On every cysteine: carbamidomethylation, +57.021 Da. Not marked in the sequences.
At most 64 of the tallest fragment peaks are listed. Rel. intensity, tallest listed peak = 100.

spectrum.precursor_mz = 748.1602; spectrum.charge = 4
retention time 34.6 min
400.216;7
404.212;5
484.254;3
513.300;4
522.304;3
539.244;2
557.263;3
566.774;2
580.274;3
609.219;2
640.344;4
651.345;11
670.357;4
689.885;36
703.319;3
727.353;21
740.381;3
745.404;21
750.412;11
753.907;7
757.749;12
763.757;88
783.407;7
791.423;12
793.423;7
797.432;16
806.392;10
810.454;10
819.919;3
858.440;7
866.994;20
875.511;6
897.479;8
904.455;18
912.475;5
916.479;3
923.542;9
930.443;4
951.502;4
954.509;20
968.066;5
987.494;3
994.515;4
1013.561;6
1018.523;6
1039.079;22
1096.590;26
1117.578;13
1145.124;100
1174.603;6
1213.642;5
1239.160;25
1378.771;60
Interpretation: SIAQISTPDGSSLLLQPYDKSSLKAIEK 90%
Modifications: none
Elemental formula: C132H221N33O45
Theoretical neutral mass: 2988.6019 Da
Intensity explained: 65%
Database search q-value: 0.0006
Order taken from the database: S1-Q4, G10-S12, P17-K20, S21-K28
Fragment assignments:
400.216;7 = b4
404.212;5 = ?
484.254;3 = ?
513.300;4 = b5
522.304;3 = ?
539.244;2 = ?
557.263;3 = ?
566.774;2 = ?
580.274;3 = ?
609.219;2 = ?
640.344;4 = ?
651.345;11 = ?
670.357;4 = ?
689.885;36 = y12^2
703.319;3 = ?
727.353;21 = ?
740.381;3 = ?
745.404;21 = y13-17^2
750.412;11 = ?
753.907;7 = y13^2
757.749;12 = ?
763.757;88 = y21^3
783.407;7 = ?
791.423;12 = ?
793.423;7 = ?
797.432;16 = y22^3
806.392;10 = ?
810.454;10 = y14^2
819.919;3 = ?
858.440;7 = ?
866.994;20 = y15^2
875.511;6 = y8
897.479;8 = ?
904.455;18 = ?
912.475;5 = ?
916.479;3 = ?
923.542;9 = y16^2
930.443;4 = ?
951.502;4 = ?
954.509;20 = ?
968.066;5 = ?
987.494;3 = ?
994.515;4 = ?
1013.561;6 = ?
1018.523;6 = ?
1039.079;22 = y19^2
1096.590;26 = y20^2
1117.578;13 = ?
1145.124;100 = y21^2
1174.603;6 = ?
1213.642;5 = ?
1239.160;25 = y23^2
1378.771;60 = y12

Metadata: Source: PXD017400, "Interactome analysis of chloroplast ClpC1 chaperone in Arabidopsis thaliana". Taxon: Arabidopsis thaliana. Protease used: trypsin. Acquired on Q Exactive.